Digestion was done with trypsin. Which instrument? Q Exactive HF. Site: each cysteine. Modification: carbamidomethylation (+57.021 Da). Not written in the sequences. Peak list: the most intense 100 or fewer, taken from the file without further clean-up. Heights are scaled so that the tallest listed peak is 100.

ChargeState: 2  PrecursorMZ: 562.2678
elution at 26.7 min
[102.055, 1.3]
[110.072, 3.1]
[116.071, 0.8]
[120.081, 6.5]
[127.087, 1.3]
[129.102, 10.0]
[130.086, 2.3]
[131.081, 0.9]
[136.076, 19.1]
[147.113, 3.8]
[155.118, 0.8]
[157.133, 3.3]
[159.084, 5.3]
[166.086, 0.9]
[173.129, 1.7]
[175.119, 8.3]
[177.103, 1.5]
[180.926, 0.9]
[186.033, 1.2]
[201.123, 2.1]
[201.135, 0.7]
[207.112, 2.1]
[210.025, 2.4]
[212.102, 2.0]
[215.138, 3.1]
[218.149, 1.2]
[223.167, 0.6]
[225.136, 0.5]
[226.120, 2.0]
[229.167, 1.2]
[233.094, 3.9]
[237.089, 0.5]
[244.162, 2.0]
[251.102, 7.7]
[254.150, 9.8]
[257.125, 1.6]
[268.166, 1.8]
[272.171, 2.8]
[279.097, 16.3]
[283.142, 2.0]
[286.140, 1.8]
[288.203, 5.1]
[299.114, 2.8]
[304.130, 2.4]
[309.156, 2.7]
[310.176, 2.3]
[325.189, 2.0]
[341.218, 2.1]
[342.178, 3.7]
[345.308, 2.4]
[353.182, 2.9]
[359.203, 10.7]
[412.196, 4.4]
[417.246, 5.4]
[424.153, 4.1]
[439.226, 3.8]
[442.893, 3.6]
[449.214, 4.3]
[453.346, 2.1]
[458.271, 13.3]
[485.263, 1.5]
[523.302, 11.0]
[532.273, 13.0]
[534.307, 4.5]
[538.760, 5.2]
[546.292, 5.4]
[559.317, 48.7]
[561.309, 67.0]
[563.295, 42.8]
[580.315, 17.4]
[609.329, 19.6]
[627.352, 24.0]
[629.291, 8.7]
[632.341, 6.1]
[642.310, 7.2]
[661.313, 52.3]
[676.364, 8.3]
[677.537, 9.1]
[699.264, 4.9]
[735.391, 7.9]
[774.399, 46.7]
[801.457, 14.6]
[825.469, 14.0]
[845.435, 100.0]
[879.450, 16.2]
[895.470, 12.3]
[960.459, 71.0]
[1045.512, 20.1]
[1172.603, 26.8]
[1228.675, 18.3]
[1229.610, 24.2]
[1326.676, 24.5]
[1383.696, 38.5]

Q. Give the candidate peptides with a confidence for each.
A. YDALEDELR
Est. probability: 99%

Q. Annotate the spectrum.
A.
  175.119 y1
  288.203 y2
  417.246 y3
  532.273 y4
  661.313 y5
  774.399 y6
  845.435 y7
  960.459 y8
  279.097 b2
  251.102 a2
  102.055 imm E
  136.076 imm Y

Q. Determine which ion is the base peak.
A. Peak m/z 845.435 -> y7: the last 7 residues (ALEDELR), charge 1+.

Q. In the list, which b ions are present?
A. b2.

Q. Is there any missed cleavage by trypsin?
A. Count: 0.

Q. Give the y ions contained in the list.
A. y1, y2, y3, y4, y5, y6, y7 and y8.